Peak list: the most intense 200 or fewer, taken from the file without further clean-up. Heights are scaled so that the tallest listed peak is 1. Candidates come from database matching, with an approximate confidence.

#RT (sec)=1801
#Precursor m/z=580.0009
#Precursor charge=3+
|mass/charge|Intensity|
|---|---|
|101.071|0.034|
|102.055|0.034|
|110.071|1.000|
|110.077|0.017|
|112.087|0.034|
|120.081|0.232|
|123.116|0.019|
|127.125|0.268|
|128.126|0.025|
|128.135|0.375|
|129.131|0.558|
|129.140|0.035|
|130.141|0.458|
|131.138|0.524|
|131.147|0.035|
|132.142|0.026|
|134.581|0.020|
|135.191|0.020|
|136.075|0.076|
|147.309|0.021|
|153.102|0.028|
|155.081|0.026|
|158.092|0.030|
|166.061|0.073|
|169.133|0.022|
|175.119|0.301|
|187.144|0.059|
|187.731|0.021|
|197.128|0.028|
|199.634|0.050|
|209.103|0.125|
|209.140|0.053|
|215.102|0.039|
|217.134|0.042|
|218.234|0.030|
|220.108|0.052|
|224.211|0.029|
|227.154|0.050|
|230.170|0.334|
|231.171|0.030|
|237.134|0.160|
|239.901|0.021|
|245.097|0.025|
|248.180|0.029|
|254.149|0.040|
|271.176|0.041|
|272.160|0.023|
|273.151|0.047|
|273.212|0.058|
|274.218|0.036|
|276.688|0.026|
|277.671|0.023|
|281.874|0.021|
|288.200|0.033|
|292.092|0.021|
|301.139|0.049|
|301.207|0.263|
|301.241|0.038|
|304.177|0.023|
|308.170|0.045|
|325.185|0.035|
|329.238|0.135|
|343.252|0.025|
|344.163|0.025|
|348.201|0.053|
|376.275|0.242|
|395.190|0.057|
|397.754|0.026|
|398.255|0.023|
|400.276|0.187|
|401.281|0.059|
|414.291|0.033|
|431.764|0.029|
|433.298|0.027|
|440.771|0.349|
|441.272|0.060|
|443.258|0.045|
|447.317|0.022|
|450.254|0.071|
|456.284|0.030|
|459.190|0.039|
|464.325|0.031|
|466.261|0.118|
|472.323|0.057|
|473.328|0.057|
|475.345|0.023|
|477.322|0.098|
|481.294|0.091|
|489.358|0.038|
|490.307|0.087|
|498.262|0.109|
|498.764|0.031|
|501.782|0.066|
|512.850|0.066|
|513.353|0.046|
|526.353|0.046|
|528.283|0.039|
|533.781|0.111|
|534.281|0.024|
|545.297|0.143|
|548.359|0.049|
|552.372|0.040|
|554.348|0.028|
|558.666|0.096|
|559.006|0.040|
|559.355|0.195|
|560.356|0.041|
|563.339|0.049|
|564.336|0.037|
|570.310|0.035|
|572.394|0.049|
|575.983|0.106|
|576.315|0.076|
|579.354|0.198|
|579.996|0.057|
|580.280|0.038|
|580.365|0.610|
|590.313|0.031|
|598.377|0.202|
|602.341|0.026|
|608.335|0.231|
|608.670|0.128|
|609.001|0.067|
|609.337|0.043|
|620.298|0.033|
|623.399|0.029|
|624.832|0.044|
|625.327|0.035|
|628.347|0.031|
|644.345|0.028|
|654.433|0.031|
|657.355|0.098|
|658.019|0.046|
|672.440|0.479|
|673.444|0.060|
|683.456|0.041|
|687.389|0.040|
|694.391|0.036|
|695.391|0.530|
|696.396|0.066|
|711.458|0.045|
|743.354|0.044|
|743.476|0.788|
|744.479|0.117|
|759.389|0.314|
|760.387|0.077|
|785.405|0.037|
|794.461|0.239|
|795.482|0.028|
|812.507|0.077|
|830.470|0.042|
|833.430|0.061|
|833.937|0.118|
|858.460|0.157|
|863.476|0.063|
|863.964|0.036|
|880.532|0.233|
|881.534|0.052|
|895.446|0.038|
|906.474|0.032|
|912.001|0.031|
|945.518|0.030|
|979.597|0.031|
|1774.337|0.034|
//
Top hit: [TMT6plex]-APM[Oxidation]VDVHALSALLR
P(correct): 0.99
Mods: a TMT 6/10/11-plex tag on the N-terminus and oxidation on M3; Formula: C74[13C]4H133N20[15N]O21S; Calculated mass: 1736.9810 Da; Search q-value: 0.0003; Neutral mass: 1736.981 Da
Ions assigned:
imm H	110.071
y7	743.476
b4-CH4SO	580.365
reporter	129.131
b5-CH4SO	695.391
reporter	131.138
y6	672.440
reporter	130.141
reporter	128.135
y8++	440.771
intact tag	230.170
b5	759.389
y1	175.119
reporter	127.125
b1	301.207
b6-CH4SO	794.461
y8	880.532
y5	559.355
internal-VH	237.134
b6	858.460
b3	545.297
internal-HA	209.103
y7 M+1	744.479
b8++	533.781
b7++	498.262
precursor-CH4SO+++	558.666
b3-CH4SO	481.294
y9++	490.307
b5 M+1	760.387
b5-CH4SO M+1	696.396
y8++ M+1	441.272
y6 M+1	673.444
a1	273.212
y4	472.323
precursor+++	579.996
internal-VH-CO	209.140
y8 M+1	881.534
internal-VHA	308.170
b10-H2O++	624.832
y5 M+1	560.356
y2-NH3	271.176
internal-ALS-H2O	254.149
internal-PM[Oxidation]VD	459.190
internal-VD	215.102
reporter	129.140
reporter	131.147
imm R-NH3	112.087
y2	288.200
y9	979.597
b7++ M+1	498.764
y6-H2O	654.433
y1-NH3	158.092
intact tag M+1	231.171
y8-H2O++	431.764
reporter M+1	132.142
internal-PM[Oxidation]	245.097
reporter	128.126
internal-PM[Oxidation]V	344.163
b8++ M+1	534.281
internal-ALS	272.160

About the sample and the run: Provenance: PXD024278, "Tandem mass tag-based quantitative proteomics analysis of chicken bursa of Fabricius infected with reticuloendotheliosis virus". Origin (species): Gallus gallus. Experimental condition: strain: specific-pathogen-free chicken; material: bursa of Fabricius; fraction: 5. The proteins had been digested by trypsin. Tandem mass spectra were obtained on Q Exactive Plus by means of HCD fragmentation.